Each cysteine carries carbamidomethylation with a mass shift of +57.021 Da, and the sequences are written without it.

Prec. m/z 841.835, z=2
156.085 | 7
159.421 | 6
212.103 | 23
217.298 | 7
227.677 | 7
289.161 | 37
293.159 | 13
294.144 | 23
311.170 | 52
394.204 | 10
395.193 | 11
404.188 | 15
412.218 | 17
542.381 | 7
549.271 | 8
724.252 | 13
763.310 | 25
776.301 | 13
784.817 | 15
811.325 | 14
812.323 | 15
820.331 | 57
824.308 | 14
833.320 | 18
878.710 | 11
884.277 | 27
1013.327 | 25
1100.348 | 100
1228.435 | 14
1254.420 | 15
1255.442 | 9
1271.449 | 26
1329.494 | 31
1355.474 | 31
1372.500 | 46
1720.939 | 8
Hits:
  NPVTK(+43.01)SECCCDGGR: 90%
Mods: carbamylation on K5
Monoisotopic mass: 1681.6607 Da
Share of listed intensity explained: 69%
Bond coverage: 10 of 13
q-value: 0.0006
Observed mass: 1681.655 Da
Order not fixed by the main ion series: G12-R14
Matched peaks: 289.161 y3 | 404.188 y4 | 724.252 y6 | 884.277 y7 | 1013.327 y8 | 1100.348 y9 | 1271.449 y10 | 1372.500 y11 | 784.817 y13^2 | 212.103 b2 | 311.170 b3 | 412.218 b4 | 1254.420 y10-NH3 | 1355.474 y11-NH3 | 776.301 y13-NH3^2 | 293.159 b3-H2O | 294.144 b3-NH3 | 394.204 b4-H2O | 395.193 b4-NH3 | 833.320 prec-NH3^2

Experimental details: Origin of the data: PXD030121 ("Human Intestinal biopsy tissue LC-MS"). Sample species: Homo sapiens. The sample: material: colon biopsy tissue; clinical group: severe ulcerative colitis; treatment: none (no infliximab history). Digested with trypsin. Acquisition details: instrument Orbitrap Exploris 480, fragmentation HCD.